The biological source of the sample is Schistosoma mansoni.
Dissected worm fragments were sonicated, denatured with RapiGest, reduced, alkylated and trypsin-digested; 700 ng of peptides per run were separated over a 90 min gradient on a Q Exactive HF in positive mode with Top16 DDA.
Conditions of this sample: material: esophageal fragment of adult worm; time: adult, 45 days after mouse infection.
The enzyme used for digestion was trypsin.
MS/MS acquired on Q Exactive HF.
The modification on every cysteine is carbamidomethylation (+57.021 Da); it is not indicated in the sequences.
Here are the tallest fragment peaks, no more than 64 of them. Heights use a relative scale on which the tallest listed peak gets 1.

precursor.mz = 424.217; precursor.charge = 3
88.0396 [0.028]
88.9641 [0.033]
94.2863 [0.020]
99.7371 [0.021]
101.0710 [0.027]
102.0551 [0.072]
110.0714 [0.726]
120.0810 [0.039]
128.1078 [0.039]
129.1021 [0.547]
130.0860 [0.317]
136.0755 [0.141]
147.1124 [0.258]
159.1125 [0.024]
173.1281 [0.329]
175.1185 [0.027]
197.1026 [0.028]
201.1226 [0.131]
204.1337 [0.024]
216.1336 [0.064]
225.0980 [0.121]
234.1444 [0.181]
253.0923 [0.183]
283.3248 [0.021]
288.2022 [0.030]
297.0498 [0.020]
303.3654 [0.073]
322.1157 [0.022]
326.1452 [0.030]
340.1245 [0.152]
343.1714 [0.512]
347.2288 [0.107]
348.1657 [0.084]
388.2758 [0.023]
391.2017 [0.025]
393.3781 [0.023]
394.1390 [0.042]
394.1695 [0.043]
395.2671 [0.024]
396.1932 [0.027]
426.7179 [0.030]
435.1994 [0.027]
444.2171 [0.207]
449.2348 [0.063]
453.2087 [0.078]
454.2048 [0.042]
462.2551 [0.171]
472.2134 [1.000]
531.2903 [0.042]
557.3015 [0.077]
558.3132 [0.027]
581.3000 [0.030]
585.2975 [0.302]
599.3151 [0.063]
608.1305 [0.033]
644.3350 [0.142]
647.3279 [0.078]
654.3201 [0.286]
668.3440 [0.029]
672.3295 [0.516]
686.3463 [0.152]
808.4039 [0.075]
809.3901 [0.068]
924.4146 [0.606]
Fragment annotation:
147.1124,y(1)
234.1444,y(2)
347.2288,y(3)
462.2551,y(4)
599.3151,y(5)
686.3463,y(6)
343.1714,b(3)
472.2134,b(4)
585.2975,b(5)
672.3295,b(6)
809.3901,b(7)
924.4146,b(8)
129.1021,y(1)-18
130.0860,y(1)-17
216.1336,y(2)-18
581.3000,y(5)-18
326.1452,b(3)-17
454.2048,b(4)-18
654.3201,b(6)-18
396.1932,b(7)-18^2
444.2171,a(4)
557.3015,a(5)
644.3350,a(6)
173.1281,LS-28 internal
197.1026,SH-28 internal
201.1226,LS internal
225.0980,SH internal
253.0923,HD internal
322.1157,SHD-18 internal
340.1245,SHD internal
453.2087,LSHD internal
88.0396,Imm-D
102.0551,Imm-E
110.0714,Imm-H
First choice: RADELSHDLSK
Confidence: near certain
Mods: none | Monoisotopic mass: 1269.6313 Da | Explained intensity: 86% | Backbone bonds with an ion: 8 of 10